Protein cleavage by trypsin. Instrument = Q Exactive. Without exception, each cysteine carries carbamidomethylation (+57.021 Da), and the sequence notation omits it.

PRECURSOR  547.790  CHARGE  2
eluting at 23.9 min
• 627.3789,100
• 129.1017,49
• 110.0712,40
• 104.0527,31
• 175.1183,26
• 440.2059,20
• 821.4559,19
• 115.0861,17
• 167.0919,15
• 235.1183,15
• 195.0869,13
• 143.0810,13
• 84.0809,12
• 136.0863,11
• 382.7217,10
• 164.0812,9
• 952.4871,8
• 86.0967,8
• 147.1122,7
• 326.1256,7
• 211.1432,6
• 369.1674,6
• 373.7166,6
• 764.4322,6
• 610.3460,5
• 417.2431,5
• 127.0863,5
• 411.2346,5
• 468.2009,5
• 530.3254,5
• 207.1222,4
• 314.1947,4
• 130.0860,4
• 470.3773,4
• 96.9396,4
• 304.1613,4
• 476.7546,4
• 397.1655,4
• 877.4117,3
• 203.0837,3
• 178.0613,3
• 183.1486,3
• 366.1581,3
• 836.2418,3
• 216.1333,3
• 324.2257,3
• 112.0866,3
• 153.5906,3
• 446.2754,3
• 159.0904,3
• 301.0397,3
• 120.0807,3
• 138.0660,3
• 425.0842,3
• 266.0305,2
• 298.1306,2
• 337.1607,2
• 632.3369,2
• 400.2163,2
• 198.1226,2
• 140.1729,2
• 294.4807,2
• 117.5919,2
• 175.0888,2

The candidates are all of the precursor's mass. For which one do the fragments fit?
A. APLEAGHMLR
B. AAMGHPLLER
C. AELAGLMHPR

Selected: B, AAMGHPLLER. The b and y ions that match come to 1 for A, 14 for B and 1 for C.

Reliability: 0.99
Interpreted peaks: 175.1183 = y1+ | 304.1613 = y2+ | 417.2431 = y3+ | 530.3254 = y4+ | 627.3789 = y5+ | 314.1947 = y5++ | 764.4322 = y6+ | 382.7217 = y6++ | 821.4559 = y7+ | 411.2346 = y7++ | 952.4871 = y8+ | 476.7546 = y8++ | 143.0810 = b2+ | 468.2009 = b5+ | 400.2163 = y3-NH3+ | 610.3460 = y5-NH3+ | 373.7166 = y6-H2O++ | 115.0861 = a2+ | 440.2059 = a5+ | 167.0919 = int GH-CO | 175.0888 = int AM-CO | 183.1486 = int PL-CO | 195.0869 = int GH | 203.0837 = int AM | 207.1222 = int HP-CO | 211.1432 = int PL | 235.1183 = int HP | 324.2257 = int PLL | 326.1256 = int MGH | 397.1655 = int AMGH | 86.0967 = imm L/I | 104.0527 = imm M | 110.0712 = imm H | 112.0866 = imm R-NH3